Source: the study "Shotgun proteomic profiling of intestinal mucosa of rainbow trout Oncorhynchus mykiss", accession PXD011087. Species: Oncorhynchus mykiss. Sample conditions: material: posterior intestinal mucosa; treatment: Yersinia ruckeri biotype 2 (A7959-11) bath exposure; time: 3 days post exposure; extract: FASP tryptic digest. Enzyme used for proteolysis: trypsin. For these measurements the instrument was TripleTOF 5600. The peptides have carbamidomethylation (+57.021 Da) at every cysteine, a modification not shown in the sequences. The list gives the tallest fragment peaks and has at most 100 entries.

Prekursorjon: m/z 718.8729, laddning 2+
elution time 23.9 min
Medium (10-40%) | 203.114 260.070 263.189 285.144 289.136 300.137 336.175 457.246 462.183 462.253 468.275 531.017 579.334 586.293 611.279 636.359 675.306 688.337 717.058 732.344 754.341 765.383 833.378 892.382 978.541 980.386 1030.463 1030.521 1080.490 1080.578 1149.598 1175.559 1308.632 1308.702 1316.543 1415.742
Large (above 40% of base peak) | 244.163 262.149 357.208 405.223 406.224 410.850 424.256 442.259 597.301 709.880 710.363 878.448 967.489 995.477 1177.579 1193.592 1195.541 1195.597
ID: KLDSDLEGHPTPK
ID confidence: 50%
Next best: KIDSDLEGHPTPK [50%]
The sequence fits with Ile and with Leu.
Marked peaks, assuming the first: {"y2": 244.163, "y4": 442.259, "y5": 579.334, "y7": 765.383, "y8": 878.448, "y11": 1195.541, "y12": 1308.632, "b3": 357.208, "b9": 995.477, "b11": 1193.592, "b11++": 597.301, "y4-H2O": 424.256, "b11-H2O": 1175.559, "precursor-H2O++": 709.880, "precursor-NH3++": 710.363}